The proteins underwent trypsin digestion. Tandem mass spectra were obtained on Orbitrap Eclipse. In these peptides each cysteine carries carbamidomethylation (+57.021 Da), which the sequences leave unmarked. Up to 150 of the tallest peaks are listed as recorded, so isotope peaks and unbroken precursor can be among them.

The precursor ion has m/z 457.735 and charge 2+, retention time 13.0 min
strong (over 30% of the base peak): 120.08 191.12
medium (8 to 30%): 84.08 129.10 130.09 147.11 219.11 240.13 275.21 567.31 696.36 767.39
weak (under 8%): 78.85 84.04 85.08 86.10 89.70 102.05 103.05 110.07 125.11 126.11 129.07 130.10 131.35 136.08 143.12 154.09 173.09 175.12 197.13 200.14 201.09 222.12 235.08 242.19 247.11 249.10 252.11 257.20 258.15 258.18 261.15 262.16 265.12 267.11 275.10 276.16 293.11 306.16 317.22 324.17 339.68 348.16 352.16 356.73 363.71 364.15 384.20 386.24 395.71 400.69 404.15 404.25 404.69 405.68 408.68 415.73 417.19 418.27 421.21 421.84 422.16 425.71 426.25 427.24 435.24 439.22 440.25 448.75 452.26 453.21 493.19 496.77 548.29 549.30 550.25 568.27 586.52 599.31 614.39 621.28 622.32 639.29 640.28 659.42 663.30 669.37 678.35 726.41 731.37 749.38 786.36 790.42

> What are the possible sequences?
1. FAEYEKK	near certain, 99%

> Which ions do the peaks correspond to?
84.04 imm. E-H2O, 84.08 imm. K-NH3, 85.08 imm. K-NH3 iso1, 102.05 imm. E, 120.08 imm. F, 129.10 y1-H2O, 130.09 y1-NH3, 130.10 y1-H2O iso1, 136.08 imm. Y, 147.11 y1, 173.09 AE-CO internal, 191.12 a2, 201.09 AE internal, 219.11 b2, 240.13 EK-H2O internal, 257.20 y2-H2O, 258.15 EK internal, 258.18 y2-NH3, 265.12 EY-CO internal, 275.10 EY-H2O internal, 275.21 y2, 293.11 EY internal, 339.68 y5-H2O²⁺, 348.16 b3, 364.15 AEY internal, 384.20 y6²⁺, 386.24 y3-H2O, 404.15 EYE-H2O internal, 404.25 y3, 421.21 YEK internal, 422.16 EYE internal, 493.19 AEYE internal, 549.30 y4-H2O, 550.25 EYEK internal, 567.31 y4, 678.35 y5-H2O, 696.36 y5, 749.38 y6-H2O, 767.39 y6

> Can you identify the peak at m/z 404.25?
Assignment for m/z 404.25: y3, i.e. the last 3 residues (EKK), charge 1+.

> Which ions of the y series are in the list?
y1, y2, y3, y4, y5 and y6.

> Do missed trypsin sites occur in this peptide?
Cleavage was missed after K6, for a total of 1.